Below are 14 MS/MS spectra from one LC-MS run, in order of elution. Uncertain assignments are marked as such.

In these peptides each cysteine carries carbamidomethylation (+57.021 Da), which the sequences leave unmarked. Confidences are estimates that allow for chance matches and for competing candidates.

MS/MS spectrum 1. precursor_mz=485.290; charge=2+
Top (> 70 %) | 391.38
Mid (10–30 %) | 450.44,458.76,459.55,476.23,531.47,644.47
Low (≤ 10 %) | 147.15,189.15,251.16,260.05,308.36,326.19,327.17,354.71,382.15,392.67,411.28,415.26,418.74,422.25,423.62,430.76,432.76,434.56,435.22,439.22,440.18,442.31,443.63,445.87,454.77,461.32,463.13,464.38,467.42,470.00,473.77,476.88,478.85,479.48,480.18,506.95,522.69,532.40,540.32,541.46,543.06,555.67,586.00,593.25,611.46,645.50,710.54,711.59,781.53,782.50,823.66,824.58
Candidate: TSHITAVLK
Estimated confidence: very strong, 99%
Matched peaks:
- y1, 147.15
- b3, 326.19
- y7^2+, 391.38
- b4, 439.22
- precursor-H2O^2+, 476.23
- y5, 531.47
- y5 isotope, 532.40
- b6, 611.46
- y6, 644.47
- y6 isotope, 645.50
- b7, 710.54
- b7 isotope, 711.59
- y7, 781.53
- y7 isotope, 782.50
- b8, 823.66

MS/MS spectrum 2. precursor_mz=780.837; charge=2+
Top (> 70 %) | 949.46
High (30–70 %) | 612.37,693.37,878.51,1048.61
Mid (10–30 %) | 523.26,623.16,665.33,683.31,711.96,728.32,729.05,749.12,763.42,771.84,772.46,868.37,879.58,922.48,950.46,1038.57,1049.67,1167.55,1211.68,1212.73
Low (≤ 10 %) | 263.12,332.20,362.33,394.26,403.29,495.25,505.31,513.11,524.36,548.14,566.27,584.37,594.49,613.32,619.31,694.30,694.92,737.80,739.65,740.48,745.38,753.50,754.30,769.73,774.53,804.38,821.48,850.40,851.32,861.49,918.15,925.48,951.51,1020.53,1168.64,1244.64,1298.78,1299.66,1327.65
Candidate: M[Oxidation]DSYVAGQGIECSK
Estimated confidence: very strong, 99%
Matched peaks:
- b2, 263.12
- b3-H2O, 332.20
- y3, 394.26
- b4-H2O, 495.25
- y4-H2O, 505.31
- b4, 513.11
- y4, 523.26
- y4 isotope, 524.36
- a5, 584.37
- b5, 612.37
- b5 isotope, 613.32
- y5-NH3, 619.31
- b6-H2O, 665.33
- b6, 683.31
- y6, 693.37
- y6 isotope, 694.30
- b7, 740.48
- precursor-H2O^2+, 771.84
- y7-NH3, 804.38
- y7, 821.48
- b8-H2O, 850.40
- b8-NH3, 851.32
- y8-NH3, 861.49
- b8, 868.37
- y8, 878.51
- y8 isotope, 879.58
- b9, 925.48
- y9, 949.46
- y9 isotope, 950.46
- b10-H2O, 1020.53
- b10, 1038.57
- y10, 1048.61
- y10 isotope, 1049.67
- b11, 1167.55
- b11 isotope, 1168.64
- y11, 1211.68
- y11 isotope, 1212.73
- y12, 1298.78
- a12, 1299.66
- b12, 1327.65

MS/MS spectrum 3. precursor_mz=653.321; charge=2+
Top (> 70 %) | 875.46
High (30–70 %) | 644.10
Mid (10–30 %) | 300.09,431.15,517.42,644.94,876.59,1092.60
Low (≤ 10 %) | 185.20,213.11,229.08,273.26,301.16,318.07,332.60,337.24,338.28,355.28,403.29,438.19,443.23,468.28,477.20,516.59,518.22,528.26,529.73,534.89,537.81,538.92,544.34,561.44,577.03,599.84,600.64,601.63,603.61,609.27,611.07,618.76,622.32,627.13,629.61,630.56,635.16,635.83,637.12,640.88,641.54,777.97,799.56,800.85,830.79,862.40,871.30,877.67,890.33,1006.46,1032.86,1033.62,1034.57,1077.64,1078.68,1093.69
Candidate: IDAMPSTLSGGEK
Estimated confidence: strong, 90%
Matched peaks:
- b2, 229.08
- b3, 300.09
- b4, 431.15
- y9^2+, 438.19
- y5, 477.20
- b5, 528.26
- precursor-H2O^2+, 644.10
- y9, 875.46
- y9 isotope, 876.59
- y10, 1006.46
- y11, 1077.64
- y11 isotope, 1078.68

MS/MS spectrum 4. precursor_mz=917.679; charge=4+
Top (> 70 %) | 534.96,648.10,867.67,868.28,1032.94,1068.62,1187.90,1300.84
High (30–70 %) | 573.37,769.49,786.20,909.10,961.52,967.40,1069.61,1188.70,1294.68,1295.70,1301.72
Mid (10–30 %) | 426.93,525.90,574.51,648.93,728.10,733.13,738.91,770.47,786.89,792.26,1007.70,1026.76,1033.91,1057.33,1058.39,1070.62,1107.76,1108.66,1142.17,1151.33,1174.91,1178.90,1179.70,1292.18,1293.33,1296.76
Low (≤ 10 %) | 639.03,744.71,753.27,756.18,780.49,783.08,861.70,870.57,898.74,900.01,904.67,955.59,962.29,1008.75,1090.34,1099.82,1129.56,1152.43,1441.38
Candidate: QKEQSEPDNRDEEESIVVTCPEPTTPVPEEAK
Estimated confidence: strong, 90%
Matched peaks:
- y10^2+, 534.96
- y5, 573.37
- y5 isotope, 574.51
- y12^2+, 648.10
- y13^2+, 728.10
- b19^3+, 738.91
- y7, 769.49
- y7 isotope, 770.47
- b20^3+, 792.26
- b22^3+, 867.67
- y8, 870.57
- b23^3+, 900.01
- b25^3+, 967.40
- b17^2+, 1007.70
- b18^2+, 1057.33
- y10, 1068.62
- y10 isotope, 1069.61
- b19^2+, 1107.76
- b20^2+, 1187.90
- y12, 1294.68
- y12 isotope, 1295.70
- b22^2+, 1300.84
- b25-H2O^2+, 1441.38

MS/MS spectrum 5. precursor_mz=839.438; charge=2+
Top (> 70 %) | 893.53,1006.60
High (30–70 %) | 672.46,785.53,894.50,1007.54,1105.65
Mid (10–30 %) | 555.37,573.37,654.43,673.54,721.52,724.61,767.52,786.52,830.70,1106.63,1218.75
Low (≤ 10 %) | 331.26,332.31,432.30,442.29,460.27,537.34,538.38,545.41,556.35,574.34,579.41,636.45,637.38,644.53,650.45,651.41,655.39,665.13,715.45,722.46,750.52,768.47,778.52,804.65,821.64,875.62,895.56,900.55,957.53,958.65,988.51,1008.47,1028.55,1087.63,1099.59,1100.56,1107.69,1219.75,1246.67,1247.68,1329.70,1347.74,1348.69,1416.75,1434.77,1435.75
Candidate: VILTM[Oxidation]PETMSVERR
Estimated confidence: moderate, 80%
Not ruled out: VILTMPETM[Oxidation]SVERR [very weak, 5%]
Matched peaks (first sequence):
- y2, 331.26
- y3-H2O, 442.29
- y3, 460.27
- b6-NH3, 654.43
- b6-NH3 isotope, 655.39
- y12-H2O^2+, 724.61
- precursor-H2O^2+, 830.70
- y8, 1007.54
- y8 isotope, 1008.47
- y9-NH3, 1087.63
- b11, 1218.75
- b11 isotope, 1219.75
- b12-H2O, 1329.70
- b12, 1347.74
- b12 isotope, 1348.69

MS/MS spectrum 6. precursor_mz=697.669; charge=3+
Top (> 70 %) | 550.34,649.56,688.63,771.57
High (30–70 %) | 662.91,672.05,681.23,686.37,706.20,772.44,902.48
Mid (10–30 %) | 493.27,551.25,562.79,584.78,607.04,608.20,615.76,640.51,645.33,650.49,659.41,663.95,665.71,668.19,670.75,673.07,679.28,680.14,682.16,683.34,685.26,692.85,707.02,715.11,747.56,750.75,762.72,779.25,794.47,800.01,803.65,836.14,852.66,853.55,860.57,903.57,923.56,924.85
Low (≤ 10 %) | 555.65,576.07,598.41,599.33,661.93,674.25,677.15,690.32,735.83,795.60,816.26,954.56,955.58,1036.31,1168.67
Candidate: LASGRPDENDLEIMGNFGR
Estimated confidence: strong, 90%
Matched peaks:
- y4, 493.27
- y5, 550.34
- y5 isotope, 551.25
- b11^2+, 584.78
- b12^2+, 649.56
- y6, 681.23
- y6 isotope, 682.16
- b13^2+, 706.20
- b14^2+, 771.57
- y7, 794.47
- b15^2+, 800.01
- y8, 923.56
- y9, 1036.31
- b11, 1168.67

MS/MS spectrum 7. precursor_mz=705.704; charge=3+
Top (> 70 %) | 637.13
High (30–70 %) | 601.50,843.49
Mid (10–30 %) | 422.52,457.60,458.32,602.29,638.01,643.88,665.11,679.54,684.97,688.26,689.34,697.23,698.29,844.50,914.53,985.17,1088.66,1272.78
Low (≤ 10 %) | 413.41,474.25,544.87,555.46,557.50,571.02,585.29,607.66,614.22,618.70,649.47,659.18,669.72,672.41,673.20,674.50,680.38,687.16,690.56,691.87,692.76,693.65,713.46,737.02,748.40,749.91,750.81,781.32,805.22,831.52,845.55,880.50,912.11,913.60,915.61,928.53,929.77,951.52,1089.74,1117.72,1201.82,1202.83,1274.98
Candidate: AVAALEEYQLIAPGEEQGVK
Estimated confidence: strong, 90%
Matched peaks:
- y8^2+, 422.52
- b10^2+, 544.87
- b6, 555.46
- y11^2+, 571.02
- b11^2+, 601.50
- b12^2+, 637.13
- y6-NH3, 672.41
- y8, 843.49
- y8 isotope, 844.50
- y9, 914.53
- y9 isotope, 915.61
- b19^2+, 985.17
- b10, 1088.66
- b10 isotope, 1089.74
- b11, 1201.82
- b11 isotope, 1202.83
- b12, 1272.78

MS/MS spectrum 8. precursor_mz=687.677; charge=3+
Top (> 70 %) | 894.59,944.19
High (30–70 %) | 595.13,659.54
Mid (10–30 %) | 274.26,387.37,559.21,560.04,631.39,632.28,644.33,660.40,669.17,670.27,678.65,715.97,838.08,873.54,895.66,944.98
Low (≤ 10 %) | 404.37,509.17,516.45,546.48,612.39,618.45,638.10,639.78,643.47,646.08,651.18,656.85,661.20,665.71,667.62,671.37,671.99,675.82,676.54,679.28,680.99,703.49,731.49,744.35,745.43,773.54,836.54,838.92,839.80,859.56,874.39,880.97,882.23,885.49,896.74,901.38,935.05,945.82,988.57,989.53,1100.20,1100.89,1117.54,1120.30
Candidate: QTM[Oxidation]QILQEEAELDEIVR
Estimated confidence: very strong, 99%
Matched peaks:
- y2, 274.26
- y3, 387.37
- y4, 516.45
- b9^2+, 559.21
- b10^2+, 595.13
- b5, 618.45
- y5, 631.39
- y5 isotope, 632.28
- b11^2+, 659.54
- b12^2+, 715.97
- b6, 731.49
- y6, 744.35
- b13^2+, 773.54
- b14^2+, 838.08
- b7, 859.56
- y7, 873.54
- y7 isotope, 874.39
- b15^2+, 894.59
- b16^2+, 944.19
- b8, 988.57
- b9, 1117.54

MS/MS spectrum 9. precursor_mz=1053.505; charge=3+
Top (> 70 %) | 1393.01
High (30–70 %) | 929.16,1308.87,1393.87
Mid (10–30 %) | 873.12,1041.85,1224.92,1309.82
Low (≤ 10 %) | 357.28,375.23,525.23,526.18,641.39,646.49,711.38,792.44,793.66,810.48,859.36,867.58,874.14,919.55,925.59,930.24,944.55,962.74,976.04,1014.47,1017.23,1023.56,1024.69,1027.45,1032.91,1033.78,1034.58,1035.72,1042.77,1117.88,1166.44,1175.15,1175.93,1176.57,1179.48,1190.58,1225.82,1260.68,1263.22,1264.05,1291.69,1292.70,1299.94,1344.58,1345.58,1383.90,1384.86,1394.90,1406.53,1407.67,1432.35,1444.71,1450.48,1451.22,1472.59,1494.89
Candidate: TDGTPAPAVDTSGTVVAVLDTGVDYDHEDLK
Estimated confidence: very strong, 99%
Matched peaks:
- b6-H2O, 525.23
- b6-H2O isotope, 526.18
- y5, 641.39
- b9-H2O, 792.44
- y25^3+, 873.12
- y27^3+, 929.16
- y28^3+, 962.74
- y19^2+, 1023.56
- y21^2+, 1117.88
- y22^2+, 1175.15
- y23^2+, 1224.92
- y11, 1291.69
- y11 isotope, 1292.70
- y25^2+, 1308.87
- y27^2+ or b28^2+, 1393.01
- b29^2+, 1450.48

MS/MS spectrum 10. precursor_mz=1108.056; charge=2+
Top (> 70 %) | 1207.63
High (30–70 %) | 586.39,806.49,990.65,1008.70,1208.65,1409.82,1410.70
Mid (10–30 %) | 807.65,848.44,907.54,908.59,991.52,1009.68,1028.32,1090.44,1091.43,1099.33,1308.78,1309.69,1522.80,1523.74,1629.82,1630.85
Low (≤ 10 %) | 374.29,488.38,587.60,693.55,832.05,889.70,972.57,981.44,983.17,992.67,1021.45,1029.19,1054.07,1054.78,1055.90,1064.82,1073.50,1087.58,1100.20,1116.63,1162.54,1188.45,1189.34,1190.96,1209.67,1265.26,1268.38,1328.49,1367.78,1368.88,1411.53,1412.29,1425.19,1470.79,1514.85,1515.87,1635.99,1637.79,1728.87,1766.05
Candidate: AHELELLTTPYVFDPDQAR
Estimated confidence: very strong, 99%
Matched peaks:
- y3, 374.29
- y5, 586.39
- b6, 693.55
- b7, 806.49
- b7 isotope, 807.65
- y7, 848.44
- b8, 907.54
- b9-H2O, 990.65
- b9-H2O isotope, 991.52
- b9, 1008.70
- b9 isotope, 1009.68
- b10-H2O, 1087.58
- precursor-H2O^2+, 1099.33
- y10, 1207.63
- y10 isotope, 1208.65
- y11, 1308.78
- y11 isotope, 1309.69
- b12, 1367.78
- y12, 1409.82
- y12 isotope, 1410.70
- b13, 1514.85
- y13, 1522.80
- y13 isotope, 1523.74
- b14, 1629.82
- b14 isotope, 1630.85
- y14, 1635.99

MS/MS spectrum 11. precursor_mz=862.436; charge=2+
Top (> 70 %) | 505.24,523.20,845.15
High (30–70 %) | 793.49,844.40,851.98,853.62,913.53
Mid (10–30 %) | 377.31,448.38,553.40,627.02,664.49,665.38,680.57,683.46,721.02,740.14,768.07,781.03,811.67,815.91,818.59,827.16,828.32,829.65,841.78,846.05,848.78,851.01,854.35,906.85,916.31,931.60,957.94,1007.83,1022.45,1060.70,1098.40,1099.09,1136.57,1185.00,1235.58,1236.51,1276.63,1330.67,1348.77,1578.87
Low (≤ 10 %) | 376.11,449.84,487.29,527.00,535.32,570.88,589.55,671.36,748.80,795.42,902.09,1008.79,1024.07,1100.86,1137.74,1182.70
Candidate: EVFIVETLEDTAETK
Estimated confidence: very strong, 99%
Matched peaks:
- b3, 376.11
- y3, 377.31
- y4, 448.38
- y6, 664.49
- y13^2+, 748.80
- y7, 793.49
- b7, 818.59
- precursor-H2O^2+, 853.62
- b8-H2O, 913.53
- b8, 931.60
- y9, 1007.83
- y9 isotope, 1008.79
- b9, 1060.70
- y10, 1136.57
- y10 isotope, 1137.74
- y11, 1235.58
- y11 isotope, 1236.51
- b11, 1276.63
- y12, 1348.77

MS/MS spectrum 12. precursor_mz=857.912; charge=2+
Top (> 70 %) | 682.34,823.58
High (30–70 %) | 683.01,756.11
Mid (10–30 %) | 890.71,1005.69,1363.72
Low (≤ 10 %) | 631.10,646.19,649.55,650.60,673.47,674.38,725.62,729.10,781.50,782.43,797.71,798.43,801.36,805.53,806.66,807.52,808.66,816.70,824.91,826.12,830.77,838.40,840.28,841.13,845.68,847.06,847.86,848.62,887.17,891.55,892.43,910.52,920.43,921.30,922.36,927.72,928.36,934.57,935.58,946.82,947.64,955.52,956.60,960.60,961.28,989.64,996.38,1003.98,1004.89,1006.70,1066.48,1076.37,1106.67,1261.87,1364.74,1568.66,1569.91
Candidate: GFFPCTAEGVM[Oxidation]ELLK
Estimated confidence: very strong, 99%
Matched peaks:
- y5, 649.55
- y12^2+ or a6, 682.34
- y13^2+, 756.11
- b7, 781.50
- y7, 805.53
- y7 isotope, 806.66
- b8, 910.52
- y8, 934.57
- y8 isotope, 935.58
- y9, 1005.69
- y9 isotope, 1006.70
- b10, 1066.48
- y10, 1106.67
- y12, 1363.72
- y12 isotope, 1364.74

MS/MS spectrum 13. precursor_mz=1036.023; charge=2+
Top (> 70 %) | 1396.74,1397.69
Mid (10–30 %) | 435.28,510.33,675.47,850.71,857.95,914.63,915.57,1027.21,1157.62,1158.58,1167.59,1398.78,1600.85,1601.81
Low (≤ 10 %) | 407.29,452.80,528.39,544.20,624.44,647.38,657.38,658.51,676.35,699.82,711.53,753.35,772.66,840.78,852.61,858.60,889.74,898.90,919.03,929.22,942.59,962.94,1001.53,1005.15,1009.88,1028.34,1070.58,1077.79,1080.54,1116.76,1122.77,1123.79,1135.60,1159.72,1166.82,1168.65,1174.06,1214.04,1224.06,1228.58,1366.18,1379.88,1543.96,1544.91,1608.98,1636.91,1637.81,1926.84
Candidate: EIEVGFPAASETEYIFLR
Estimated confidence: very strong, 99%
Matched peaks:
- y3, 435.28
- b5-H2O, 510.33
- b5, 528.39
- a6, 647.38
- b6-H2O, 657.38
- b6, 675.47
- b6 isotope, 676.35
- y5, 711.53
- y15^2+, 850.71
- b9, 914.63
- b10, 1001.53
- precursor-H2O^2+, 1027.21
- y8, 1070.58
- y9, 1157.62
- y9 isotope, 1158.58
- y10, 1228.58
- y12, 1396.74
- y12 isotope, 1397.69
- y13, 1543.96
- y13 isotope, 1544.91
- y14, 1600.85
- y14 isotope, 1601.81
- b15, 1636.91
- b15 isotope, 1637.81

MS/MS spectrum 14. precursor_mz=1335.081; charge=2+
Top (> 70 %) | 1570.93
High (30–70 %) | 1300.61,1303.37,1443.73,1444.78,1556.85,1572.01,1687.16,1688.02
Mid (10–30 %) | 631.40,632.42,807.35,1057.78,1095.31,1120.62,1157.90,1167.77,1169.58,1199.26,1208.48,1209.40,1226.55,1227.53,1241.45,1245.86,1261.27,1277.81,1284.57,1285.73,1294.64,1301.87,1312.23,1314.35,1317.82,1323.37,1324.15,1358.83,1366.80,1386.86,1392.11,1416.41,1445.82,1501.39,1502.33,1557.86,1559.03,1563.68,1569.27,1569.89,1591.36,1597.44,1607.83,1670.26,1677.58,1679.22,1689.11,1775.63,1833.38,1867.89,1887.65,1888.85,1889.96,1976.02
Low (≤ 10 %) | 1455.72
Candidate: TSM[Oxidation]SDGWGGSMIGTEFSDIMYGVPK
Estimated confidence: strong, 85%
Matched peaks:
- y22^2+, 1167.77
- b12-H2O, 1208.48
- b12, 1226.55
- b12 isotope, 1227.53
- y24^2+, 1284.57
- y11, 1285.73
- y12, 1386.86
- y13, 1443.73
- y13 isotope, 1444.78
- y14, 1556.85
- y14 isotope, 1557.86
- y15, 1688.02
- y15 isotope, 1689.11
- y18, 1888.85
- y18 isotope, 1889.96
- b19, 1976.02

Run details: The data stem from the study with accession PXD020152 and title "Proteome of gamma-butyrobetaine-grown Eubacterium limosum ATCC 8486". The sample originates from Eubacterium limosum. Experimental condition: strain: ATCC 8486; genome: CP019962.1; material: cells; treatment: gamma-butyrobetaine as growth substrate; dose: 50 mM; medium: defined anaerobic low salt medium. The protein sample was treated with trypsin for digestion. Spectrometer: Orbitrap Fusion. Low-resolution MS/MS; allow 0.5 m/z on fragment masses.